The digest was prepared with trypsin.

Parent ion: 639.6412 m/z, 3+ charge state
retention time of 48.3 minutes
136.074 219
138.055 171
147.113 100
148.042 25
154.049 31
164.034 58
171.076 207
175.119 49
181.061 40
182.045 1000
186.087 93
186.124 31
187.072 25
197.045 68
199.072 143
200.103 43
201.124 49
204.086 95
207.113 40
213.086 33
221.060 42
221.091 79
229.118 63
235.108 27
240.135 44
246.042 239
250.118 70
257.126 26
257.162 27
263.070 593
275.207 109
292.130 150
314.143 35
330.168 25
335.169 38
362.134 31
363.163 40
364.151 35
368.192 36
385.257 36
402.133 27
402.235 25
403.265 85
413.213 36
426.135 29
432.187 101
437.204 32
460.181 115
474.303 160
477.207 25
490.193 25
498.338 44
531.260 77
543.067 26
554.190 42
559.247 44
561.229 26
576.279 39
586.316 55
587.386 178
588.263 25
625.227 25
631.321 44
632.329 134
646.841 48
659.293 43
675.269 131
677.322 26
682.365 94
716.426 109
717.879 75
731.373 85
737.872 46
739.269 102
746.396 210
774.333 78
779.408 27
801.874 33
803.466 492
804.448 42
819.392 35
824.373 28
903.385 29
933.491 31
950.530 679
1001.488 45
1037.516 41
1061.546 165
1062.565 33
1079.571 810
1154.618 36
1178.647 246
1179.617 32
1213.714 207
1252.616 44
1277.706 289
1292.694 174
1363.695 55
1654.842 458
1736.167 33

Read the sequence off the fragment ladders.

With a charge of 3+, the precursor at m/z 639.6412 amounts to 1915.902 Da as a neutral molecule.

y fragments, read from the C-terminus, starting with one water and one proton (19.018):
y1 147.113: +128.095 = K
y2 275.207: +128.094 = K
y3 403.265: +128.058 = Q
y4 474.303: +71.038 = A
y5 587.386: +113.083 = L/I
y6 716.426: +129.040 = E
y7 803.466: +87.040 = S
y8 950.530: +147.064 = F
y9 1079.571: +129.041 = E
y10 1178.647: +99.076 = V
y11 1292.694: +114.047 = N
y(n) 1654.842: +362.148 = an unread stretch
Spacing between the final y ion and MH+: 262.07 = possibly D + M(+15.99), or M + M (order not shown)

b fragments, read from the N-terminus, starting with one proton (1.007):
b2 263.070: +262.063 = possibly D + M(+15.99), or M + M (order not shown)
b3 426.135: +163.065 = Y
b(n) 554.190: +128.055 = possibly Q, or A + G (order not shown)
b(n) 625.227: +71.037 = A
b(n) 739.269: +114.042 = N

Result: (262.063 Da)Y(128.055 Da)ANVEFSELAQKK, incomplete where a mass is shown. Mass does not tell L from I, so L stands for either.

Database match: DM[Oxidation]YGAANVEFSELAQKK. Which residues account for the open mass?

The gap of 262.063 is DM[Oxidation], calculated 262.062.
The gap of 128.055 is GA, calculated 128.059.
Calculated mass 1915.899 Da; observed 1915.902 Da.

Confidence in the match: 99%
Annotation: y1 (147.11) | y2 (275.21) | y3 (403.27) | y4 (474.30) | y5 (587.39) | y6 (716.43) | y7 (803.47) | y7++ (402.24) | y8 (950.53) | y9 (1079.57) | y10 (1178.65) | y11 (1292.69) | y11++ (646.84) | y12++ (682.37) | y13++ (717.88) | y14++ (746.40) | y15 (1654.84) | b2 (263.07) | b3 (426.14) | b5 (554.19) | b6 (625.23) | b7 (739.27) | y3-H2O (385.26) | y8-NH3 (933.49) | y9-H2O (1061.55) | y14-NH3++ (737.87) | b2-CH4SO (199.07) | b3-CH4SO (362.13) | b5-CH4SO (490.19) | b6-CH4SO (561.23) | b7-CH4SO (675.27) | b9-CH4SO (903.39) | AN internal (186.09) | AQ internal (200.10) | VE-CO internal (201.12) | FS-CO internal (207.11) | YG internal (221.09) | VE internal (229.12) | FS internal (235.11) | AAN internal (257.13) | QK internal (257.16) | YGA internal (292.13) | GAAN internal (314.14) | SEL internal (330.17) | EFS internal (364.15) | Y immonium (136.07)